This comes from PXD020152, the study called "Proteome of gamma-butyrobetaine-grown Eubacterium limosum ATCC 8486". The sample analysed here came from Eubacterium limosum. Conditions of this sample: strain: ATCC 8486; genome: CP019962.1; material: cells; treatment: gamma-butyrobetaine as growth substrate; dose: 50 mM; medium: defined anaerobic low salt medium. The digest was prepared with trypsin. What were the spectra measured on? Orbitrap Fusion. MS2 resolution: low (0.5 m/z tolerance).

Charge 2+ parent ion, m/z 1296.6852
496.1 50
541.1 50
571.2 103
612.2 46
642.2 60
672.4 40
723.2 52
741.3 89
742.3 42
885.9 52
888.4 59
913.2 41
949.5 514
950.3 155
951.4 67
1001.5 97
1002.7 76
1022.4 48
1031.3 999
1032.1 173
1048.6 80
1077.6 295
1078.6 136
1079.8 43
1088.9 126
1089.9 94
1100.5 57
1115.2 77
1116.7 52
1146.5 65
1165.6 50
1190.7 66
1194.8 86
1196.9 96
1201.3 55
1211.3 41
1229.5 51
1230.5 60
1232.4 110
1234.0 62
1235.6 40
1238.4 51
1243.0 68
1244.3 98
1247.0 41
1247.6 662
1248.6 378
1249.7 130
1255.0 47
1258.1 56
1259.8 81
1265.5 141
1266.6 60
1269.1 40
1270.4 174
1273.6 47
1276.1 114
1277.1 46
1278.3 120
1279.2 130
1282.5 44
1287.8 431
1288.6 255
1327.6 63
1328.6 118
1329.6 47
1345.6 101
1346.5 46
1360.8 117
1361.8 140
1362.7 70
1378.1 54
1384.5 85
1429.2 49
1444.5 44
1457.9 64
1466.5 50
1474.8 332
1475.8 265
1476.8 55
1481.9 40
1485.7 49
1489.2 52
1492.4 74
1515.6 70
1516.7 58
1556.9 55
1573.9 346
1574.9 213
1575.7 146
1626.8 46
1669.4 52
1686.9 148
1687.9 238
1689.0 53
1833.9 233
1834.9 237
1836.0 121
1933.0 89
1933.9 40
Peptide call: EASEDGAVFIVNIGLKPAATLGEYK
Reliability: 0.99
Chemical formula: C117H186N28O38
Monoisotopic mass: 2591.3483 Da
Error: +2.9 ppm
Matched intensity: 60%
Bond coverage: 14 of 24
Protein: Trigger factor (tig, A0ABT5UNS9)
Order taken from the database: E1-A2, S3-E4, G6-A7, P17-L21, G22-K25
Assigned peaks: 1031.3 [y20^2], 1247.6 [y12], 949.5 [y9], 1287.8 [prec-H2O^2], 1248.6 [y12 isotope], 1573.9 [y15], 1474.8 [y14], 1077.6 [y10], 1475.8 [y14 isotope], 1834.9 [y17 isotope], 1833.9 [y17], 1574.9 [y15 isotope], 950.3 [y9 isotope], 1686.9 [y16], 1078.6 [y10 isotope], 1088.9 [y21^2], 1328.6 [b13-NH3], 1360.8 [y13], 1232.4 [b12 or y24^2], 571.2 [b6-H2O], 1345.6 [b13], 1001.5 [b10-H2O], 1196.9 [y23^2], 1933.0 [y18], 741.3 [b8-H2O], 1515.6 [b15], 1190.7 [y11], 1327.6 [b13-H2O], 642.2 [b7-H2O], 888.4 [b9-H2O], 1516.7 [b15 isotope], 1100.5 [b11-H2O], 1556.9 [y15-NH3], 496.1 [y4], 1329.6 [b13-NH3 isotope], 1626.8 [b16-NH3], 1346.5 [b13 isotope], 742.3 [b8-H2O isotope], 1933.9 [y18 isotope]